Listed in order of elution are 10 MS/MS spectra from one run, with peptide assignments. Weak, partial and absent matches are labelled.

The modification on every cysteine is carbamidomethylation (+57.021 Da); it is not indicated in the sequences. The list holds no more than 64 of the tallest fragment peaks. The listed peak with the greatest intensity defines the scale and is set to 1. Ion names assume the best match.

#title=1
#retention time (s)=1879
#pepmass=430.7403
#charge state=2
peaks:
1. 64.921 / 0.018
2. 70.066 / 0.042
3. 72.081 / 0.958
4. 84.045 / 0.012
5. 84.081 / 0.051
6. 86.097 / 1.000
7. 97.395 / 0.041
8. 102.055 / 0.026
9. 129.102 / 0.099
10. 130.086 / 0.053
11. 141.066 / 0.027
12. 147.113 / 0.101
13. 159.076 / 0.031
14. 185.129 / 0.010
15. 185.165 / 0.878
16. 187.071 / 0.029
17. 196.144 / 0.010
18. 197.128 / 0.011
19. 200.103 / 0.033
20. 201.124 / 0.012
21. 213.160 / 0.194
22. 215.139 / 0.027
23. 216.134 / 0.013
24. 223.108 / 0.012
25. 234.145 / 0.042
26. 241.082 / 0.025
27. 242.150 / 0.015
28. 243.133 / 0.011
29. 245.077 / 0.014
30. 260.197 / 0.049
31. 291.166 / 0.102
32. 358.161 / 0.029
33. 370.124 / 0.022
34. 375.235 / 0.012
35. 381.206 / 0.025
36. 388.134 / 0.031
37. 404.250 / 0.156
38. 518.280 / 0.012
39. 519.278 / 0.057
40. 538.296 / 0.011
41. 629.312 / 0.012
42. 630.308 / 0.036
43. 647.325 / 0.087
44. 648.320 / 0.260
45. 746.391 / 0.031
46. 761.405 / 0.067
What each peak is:
| m/z | ion |
|---|---|
| 147.11 | y1 +K |
| 234.15 | y2 +S |
| 291.17 | y3 +G |
| 404.25 | y4 +I |
| 519.28 | y5 +D |
| 648.32 | y6 +E |
| 761.41 | y7 +L |
| 381.21 | y7^2 |
| 213.16 | b2 +VL |
| 129.10 | y1-H2O |
| 130.09 | y1-NH3 |
| 216.13 | y2-H2O |
| 630.31 | y6-H2O |
| 185.17 | a2 |
| 215.14 | int(LE-CO) |
| 243.13 | int(LE) |
| 245.08 | int(ED) |
| 358.16 | int(LED) |
| 72.08 | immonium V |
| 84.05 | immonium E-H2O |
| 84.08 | immonium K-NH3 |
| 86.10 | immonium L/I |
| 102.06 | immonium E |
Top candidate: VLEDIGSK, very strong

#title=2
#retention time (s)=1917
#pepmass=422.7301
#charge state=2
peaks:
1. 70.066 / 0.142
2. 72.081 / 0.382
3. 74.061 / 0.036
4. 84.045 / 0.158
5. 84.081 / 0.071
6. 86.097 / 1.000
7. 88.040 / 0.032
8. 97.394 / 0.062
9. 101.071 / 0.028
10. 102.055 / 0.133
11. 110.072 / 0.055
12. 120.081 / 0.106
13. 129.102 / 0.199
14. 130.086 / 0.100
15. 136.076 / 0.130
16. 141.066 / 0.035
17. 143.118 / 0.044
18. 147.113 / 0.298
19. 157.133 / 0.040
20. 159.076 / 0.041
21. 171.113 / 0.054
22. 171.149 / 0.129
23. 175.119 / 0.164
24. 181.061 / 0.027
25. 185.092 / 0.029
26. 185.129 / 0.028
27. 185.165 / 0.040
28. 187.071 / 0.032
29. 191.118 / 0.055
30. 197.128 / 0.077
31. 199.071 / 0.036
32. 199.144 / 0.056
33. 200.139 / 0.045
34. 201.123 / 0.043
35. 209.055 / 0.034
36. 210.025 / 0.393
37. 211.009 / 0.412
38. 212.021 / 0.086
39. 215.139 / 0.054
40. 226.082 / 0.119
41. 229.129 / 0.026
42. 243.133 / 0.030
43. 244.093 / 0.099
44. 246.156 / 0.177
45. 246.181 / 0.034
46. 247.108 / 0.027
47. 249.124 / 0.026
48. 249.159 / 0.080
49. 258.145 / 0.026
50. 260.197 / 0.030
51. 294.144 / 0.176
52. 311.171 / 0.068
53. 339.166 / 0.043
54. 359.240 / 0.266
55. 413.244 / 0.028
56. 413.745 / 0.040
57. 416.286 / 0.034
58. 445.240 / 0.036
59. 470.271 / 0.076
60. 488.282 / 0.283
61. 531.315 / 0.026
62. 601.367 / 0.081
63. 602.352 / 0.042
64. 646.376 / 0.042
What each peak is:
| m/z | ion |
|---|---|
| 175.12 | y1 +R |
| 246.16 | y2 +A |
| 359.24 | y3 +I |
| 488.28 | y4 +E |
| 601.37 | y5 +I |
| 244.09 | b2 +EN |
| 229.13 | y2-NH3 |
| 470.27 | y4-H2O |
| 226.08 | b2-H2O |
| 339.17 | b3-H2O |
| 102.06 | a1 |
| 84.05 | immonium E-H2O |
| 86.10 | immonium L/I |
Top candidate: ENIEIAR, strong

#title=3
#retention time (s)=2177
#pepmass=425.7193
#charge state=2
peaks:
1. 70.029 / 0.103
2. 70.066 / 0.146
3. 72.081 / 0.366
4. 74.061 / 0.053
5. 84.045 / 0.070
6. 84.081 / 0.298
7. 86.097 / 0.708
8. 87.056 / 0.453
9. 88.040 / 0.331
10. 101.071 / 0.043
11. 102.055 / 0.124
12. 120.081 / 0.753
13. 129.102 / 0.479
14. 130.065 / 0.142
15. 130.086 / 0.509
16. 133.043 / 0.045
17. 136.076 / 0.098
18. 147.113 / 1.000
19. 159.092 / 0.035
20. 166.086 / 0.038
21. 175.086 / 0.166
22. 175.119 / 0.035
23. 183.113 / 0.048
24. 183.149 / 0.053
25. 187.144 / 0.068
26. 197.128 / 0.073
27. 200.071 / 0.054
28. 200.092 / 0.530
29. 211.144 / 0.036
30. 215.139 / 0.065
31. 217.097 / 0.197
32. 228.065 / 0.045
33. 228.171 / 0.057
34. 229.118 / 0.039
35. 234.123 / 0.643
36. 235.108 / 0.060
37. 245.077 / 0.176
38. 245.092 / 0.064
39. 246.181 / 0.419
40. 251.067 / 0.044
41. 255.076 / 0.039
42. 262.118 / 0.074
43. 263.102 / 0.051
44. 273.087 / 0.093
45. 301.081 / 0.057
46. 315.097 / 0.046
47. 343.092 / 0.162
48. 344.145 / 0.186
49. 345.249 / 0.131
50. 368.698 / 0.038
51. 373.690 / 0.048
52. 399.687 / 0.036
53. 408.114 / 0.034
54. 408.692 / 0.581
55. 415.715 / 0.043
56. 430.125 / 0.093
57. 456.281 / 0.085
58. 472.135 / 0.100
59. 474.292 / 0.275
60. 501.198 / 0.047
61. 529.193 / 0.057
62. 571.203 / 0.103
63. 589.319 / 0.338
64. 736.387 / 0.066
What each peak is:
| m/z | ion |
|---|---|
| 147.11 | y1 +K |
| 246.18 | y2 +V |
| 345.25 | y3 +V |
| 474.29 | y4 +E |
| 589.32 | y5 +D |
| 736.39 | y6 +F |
| 368.70 | y6^2 |
| 262.12 | b2 +NF |
| 129.10 | y1-H2O |
| 130.09 | y1-NH3 |
| 228.17 | y2-H2O |
| 456.28 | y4-H2O |
| 245.09 | b2-NH3 |
| 87.06 | a1 |
| 234.12 | a2 |
| 229.12 | int(EV) |
| 235.11 | int(FD-CO) |
| 245.08 | int(DE) |
| 263.10 | int(FD) |
| 344.15 | int(DEV) |
| 72.08 | immonium V |
| 84.05 | immonium E-H2O |
| 84.08 | immonium K-NH3 |
| 88.04 | immonium D |
| 102.06 | immonium E |
| 120.08 | immonium F |
Top candidate: NFDEVVK, strong

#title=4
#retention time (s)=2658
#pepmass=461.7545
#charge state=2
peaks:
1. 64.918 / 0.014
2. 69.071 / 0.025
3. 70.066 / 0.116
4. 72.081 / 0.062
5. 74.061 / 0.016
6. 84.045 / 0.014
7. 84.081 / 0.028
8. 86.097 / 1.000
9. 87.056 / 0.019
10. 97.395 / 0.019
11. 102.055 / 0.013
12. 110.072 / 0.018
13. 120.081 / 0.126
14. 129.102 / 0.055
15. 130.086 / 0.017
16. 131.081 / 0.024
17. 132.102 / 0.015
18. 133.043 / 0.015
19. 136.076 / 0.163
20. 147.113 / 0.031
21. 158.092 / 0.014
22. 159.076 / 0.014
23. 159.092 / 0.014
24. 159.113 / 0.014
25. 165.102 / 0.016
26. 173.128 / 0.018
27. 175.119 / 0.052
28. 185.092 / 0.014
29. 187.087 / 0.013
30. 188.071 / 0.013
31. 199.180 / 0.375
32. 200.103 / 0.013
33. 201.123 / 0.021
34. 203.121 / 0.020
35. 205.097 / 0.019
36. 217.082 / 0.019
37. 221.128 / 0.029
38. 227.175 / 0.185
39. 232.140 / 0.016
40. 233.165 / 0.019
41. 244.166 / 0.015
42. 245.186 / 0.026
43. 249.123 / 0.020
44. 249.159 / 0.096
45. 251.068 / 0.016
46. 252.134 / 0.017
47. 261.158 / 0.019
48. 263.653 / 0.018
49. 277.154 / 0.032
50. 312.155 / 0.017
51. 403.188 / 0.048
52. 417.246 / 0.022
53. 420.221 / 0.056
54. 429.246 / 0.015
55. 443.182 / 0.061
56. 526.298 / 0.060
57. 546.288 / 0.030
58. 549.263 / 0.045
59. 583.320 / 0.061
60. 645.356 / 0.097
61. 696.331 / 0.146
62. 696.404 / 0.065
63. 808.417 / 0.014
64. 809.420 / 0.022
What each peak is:
| m/z | ion |
|---|---|
| 175.12 | y1 +R |
| 232.14 | y2 +G |
| 420.22 | y4 +ST |
| 549.26 | y5 +E |
| 696.33 | y6 +F |
| 809.42 | y7 +L |
| 227.18 | b2 +IL |
| 158.09 | y1-NH3 |
| 199.18 | a2 |
| 131.08 | int(TG-CO) |
| 159.08 | int(TG) |
| 217.08 | int(ES) |
| 233.17 | int(LF-CO) |
| 261.16 | int(LF) |
| 74.06 | immonium T |
| 84.05 | immonium E-H2O |
| 86.10 | immonium L/I |
| 102.06 | immonium E |
| 120.08 | immonium F |
Top candidate: ILFESTGR, strong

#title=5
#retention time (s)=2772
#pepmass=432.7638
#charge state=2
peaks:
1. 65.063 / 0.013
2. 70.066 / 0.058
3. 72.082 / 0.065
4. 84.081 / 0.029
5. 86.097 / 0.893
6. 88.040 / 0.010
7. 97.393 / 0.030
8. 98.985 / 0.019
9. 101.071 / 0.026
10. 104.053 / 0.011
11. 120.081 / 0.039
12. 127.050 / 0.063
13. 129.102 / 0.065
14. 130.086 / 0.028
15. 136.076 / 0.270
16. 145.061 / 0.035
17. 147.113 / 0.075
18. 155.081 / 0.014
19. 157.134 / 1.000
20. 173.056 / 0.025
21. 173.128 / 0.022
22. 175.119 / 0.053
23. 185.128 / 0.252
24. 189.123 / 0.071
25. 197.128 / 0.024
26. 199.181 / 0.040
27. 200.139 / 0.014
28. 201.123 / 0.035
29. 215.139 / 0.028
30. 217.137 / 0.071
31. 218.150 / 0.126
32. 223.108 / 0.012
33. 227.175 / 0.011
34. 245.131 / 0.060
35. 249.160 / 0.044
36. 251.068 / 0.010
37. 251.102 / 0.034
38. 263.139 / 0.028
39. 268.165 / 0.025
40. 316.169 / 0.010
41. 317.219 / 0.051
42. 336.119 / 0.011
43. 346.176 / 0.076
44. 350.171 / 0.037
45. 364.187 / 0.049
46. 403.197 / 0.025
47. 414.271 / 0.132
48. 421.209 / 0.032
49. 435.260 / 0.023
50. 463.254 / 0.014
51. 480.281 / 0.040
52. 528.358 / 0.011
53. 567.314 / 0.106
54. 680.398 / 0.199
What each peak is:
| m/z | ion |
|---|---|
| 147.11 | y1 +K |
| 218.15 | y2 +A |
| 317.22 | y3 +V |
| 480.28 | y4 +Y |
| 567.31 | y5 +S |
| 680.40 | y6 +L |
| 185.13 | b2 +AI |
| 129.10 | y1-H2O |
| 130.09 | y1-NH3 |
| 200.14 | y2-H2O |
| 201.12 | y2-NH3 |
| 463.25 | y4-NH3 |
| 157.13 | a2 |
| 199.18 | int(IL-CO) |
| 223.11 | int(SY-CO) |
| 227.18 | int(IL) |
| 251.10 | int(SY) |
| 263.14 | int(YV) |
| 346.18 | int(LSY-H2O) |
| 350.17 | int(SYV) |
| 364.19 | int(LSY) |
| 421.21 | int(SYVA) |
| 72.08 | immonium V |
| 84.08 | immonium K-NH3 |
| 86.10 | immonium L/I |
| 136.08 | immonium Y |
Top candidate: AILSYVAK, strong

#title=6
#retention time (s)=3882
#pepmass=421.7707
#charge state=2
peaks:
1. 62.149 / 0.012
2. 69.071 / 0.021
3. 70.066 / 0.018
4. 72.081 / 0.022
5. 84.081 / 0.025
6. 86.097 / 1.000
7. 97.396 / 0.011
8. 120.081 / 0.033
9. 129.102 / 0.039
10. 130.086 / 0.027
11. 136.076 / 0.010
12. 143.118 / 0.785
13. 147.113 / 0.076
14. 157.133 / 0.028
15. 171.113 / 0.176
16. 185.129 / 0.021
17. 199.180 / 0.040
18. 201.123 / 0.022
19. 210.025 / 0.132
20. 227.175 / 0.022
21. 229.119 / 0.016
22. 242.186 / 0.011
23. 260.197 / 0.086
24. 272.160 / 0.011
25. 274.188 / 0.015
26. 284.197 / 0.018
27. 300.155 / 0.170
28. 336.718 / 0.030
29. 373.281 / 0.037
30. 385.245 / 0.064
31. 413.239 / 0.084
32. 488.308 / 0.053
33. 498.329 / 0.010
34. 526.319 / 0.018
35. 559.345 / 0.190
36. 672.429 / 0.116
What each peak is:
| m/z | ion |
|---|---|
| 147.11 | y1 +K |
| 260.20 | y2 +I |
| 373.28 | y3 +I |
| 488.31 | y4 +D |
| 559.35 | y5 +A |
| 672.43 | y6 +I |
| 336.72 | y6^2 |
| 171.11 | b2 +GL |
| 284.20 | b3 +I |
| 129.10 | y1-H2O |
| 130.09 | y1-NH3 |
| 242.19 | y2-H2O |
| 143.12 | a2 |
| 157.13 | int(IA-CO) |
| 185.13 | int(IA) |
| 199.18 | int(LI-CO) |
| 201.12 | int(DI-CO) |
| 227.18 | int(LI) |
| 229.12 | int(DI) |
| 300.16 | int(IAD) |
| 413.24 | int(LIAD) |
| 84.08 | immonium K-NH3 |
| 86.10 | immonium L/I |
Top candidate: GLIADIIK, strong

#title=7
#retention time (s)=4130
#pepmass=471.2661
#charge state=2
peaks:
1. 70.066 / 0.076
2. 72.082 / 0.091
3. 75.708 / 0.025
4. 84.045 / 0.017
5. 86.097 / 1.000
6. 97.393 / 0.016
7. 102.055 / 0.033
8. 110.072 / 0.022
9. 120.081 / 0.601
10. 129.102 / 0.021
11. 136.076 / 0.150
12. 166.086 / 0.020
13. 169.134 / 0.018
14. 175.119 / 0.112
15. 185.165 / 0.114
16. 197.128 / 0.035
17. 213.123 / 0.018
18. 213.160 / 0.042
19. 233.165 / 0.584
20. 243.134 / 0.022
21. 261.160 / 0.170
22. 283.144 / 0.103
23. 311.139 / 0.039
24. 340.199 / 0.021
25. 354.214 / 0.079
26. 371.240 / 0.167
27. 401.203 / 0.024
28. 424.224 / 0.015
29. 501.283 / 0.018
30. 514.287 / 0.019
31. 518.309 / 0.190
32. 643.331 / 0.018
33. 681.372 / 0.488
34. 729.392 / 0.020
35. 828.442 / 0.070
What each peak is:
| m/z | ion |
|---|---|
| 175.12 | y1 +R |
| 371.24 | y3 +PV |
| 518.31 | y4 +F |
| 681.37 | y5 +Y |
| 828.44 | y6 +F |
| 261.16 | b2 +LF |
| 424.22 | b3 +Y |
| 354.21 | y3-NH3 |
| 501.28 | y4-NH3 |
| 233.17 | a2 |
| 169.13 | int(PV-CO) |
| 197.13 | int(PV) |
| 283.14 | int(FY-CO) |
| 311.14 | int(FY) |
| 70.07 | immonium P |
| 72.08 | immonium V |
| 86.10 | immonium L/I |
| 120.08 | immonium F |
| 136.08 | immonium Y |
Top candidate: LFYFPVR, strong

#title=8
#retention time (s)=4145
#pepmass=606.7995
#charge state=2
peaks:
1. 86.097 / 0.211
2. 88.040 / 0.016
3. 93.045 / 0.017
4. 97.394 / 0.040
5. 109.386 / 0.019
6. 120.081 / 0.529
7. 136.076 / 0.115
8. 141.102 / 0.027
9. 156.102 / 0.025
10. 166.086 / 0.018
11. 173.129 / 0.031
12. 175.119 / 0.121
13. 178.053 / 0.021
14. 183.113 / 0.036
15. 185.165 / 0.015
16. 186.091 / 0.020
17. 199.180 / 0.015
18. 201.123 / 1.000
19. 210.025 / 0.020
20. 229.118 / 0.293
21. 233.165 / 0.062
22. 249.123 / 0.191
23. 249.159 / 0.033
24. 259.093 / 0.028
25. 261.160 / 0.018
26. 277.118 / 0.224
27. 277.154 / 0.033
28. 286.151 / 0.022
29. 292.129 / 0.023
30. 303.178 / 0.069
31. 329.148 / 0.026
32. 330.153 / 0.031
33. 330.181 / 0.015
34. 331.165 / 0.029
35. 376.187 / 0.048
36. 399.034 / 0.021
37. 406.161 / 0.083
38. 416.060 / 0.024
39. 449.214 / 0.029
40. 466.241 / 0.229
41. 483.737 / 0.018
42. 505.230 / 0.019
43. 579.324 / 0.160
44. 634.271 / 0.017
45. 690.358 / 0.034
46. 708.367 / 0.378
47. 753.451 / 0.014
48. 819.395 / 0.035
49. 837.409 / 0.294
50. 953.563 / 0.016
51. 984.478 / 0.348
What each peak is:
| m/z | ion |
|---|---|
| 175.12 | y1 +R |
| 303.18 | y2 +Q |
| 466.24 | y3 +Y |
| 579.32 | y4 +I |
| 708.37 | y5 +E |
| 837.41 | y6 +E |
| 984.48 | y7 +F |
| 229.12 | b2 +DI |
| 376.19 | b3 +F |
| 505.23 | b4 +E |
| 634.27 | b5 +E |
| 286.15 | y2-NH3 |
| 449.21 | y3-NH3 |
| 690.36 | y5-H2O |
| 819.40 | y6-H2O |
| 483.74 | y7-H2O^2 |
| 88.04 | a1 |
| 201.12 | a2 |
| 233.17 | int(IF-CO) |
| 249.12 | int(FE-CO) |
| 249.16 | int(IY-CO) |
| 259.09 | int(EE) |
| 261.16 | int(IF) |
| 277.12 | int(FE) |
| 277.15 | int(IY) |
| 292.13 | int(YQ) |
| 406.16 | int(FEE) |
| 86.10 | immonium L/I |
| 120.08 | immonium F |
| 136.08 | immonium Y |
Top candidate: DIFEEIYQR, very strong

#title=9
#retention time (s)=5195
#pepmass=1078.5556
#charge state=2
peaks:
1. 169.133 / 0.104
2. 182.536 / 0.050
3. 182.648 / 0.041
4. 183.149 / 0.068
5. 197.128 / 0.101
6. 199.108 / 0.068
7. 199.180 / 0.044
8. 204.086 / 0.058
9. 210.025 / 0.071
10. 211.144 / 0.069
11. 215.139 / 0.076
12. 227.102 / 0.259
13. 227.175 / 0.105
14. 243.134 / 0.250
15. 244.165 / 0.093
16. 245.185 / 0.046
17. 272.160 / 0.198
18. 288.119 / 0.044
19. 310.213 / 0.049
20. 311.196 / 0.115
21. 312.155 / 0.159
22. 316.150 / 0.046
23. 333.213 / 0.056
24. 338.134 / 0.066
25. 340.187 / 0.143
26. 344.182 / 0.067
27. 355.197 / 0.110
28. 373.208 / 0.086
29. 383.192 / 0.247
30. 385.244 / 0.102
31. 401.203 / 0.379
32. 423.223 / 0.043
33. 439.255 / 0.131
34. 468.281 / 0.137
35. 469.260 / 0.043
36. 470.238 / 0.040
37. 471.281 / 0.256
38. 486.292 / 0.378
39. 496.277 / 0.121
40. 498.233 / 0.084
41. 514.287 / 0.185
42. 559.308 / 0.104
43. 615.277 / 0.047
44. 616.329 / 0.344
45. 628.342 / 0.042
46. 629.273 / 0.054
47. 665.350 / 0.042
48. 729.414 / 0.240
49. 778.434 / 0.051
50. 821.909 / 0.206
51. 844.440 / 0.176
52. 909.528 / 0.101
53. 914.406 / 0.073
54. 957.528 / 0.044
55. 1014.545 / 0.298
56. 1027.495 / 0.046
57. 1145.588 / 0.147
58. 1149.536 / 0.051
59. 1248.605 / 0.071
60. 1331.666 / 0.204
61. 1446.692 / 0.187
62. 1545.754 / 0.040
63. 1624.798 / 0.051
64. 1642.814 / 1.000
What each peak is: none
Top candidate: not identified

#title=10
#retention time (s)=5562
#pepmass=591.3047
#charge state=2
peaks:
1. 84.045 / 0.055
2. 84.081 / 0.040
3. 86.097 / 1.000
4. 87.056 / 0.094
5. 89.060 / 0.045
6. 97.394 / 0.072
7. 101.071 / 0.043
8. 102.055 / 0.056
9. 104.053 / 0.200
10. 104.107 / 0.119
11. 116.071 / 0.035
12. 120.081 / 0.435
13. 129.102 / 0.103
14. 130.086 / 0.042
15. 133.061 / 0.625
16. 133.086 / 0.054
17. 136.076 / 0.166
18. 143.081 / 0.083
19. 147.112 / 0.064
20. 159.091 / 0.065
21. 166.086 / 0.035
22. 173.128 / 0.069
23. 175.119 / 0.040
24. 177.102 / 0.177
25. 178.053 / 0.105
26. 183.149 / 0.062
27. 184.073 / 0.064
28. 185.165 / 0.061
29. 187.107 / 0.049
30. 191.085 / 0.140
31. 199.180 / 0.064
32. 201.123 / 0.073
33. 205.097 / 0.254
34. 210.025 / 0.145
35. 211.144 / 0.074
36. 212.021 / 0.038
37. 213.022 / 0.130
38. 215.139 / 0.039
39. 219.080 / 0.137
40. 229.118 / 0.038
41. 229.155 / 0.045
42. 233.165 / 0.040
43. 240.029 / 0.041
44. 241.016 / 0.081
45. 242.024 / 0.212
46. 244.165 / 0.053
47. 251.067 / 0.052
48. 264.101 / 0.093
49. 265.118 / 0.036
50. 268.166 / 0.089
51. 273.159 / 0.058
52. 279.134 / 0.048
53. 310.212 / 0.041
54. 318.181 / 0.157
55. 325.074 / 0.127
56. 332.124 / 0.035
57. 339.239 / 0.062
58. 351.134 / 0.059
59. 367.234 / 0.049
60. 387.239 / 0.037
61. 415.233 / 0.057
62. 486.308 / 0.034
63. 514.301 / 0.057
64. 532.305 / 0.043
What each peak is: none
Top candidate: not identified

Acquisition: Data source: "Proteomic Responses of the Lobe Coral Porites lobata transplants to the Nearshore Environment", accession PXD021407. Sample: Porites lobata. Conditions of this sample: material: coral fragment; extract: host S9 post-mitochondrial protein fraction, tryptic digest. Cleavage enzyme: trypsin. MS/MS on Q Exactive, fragmentation by HCD.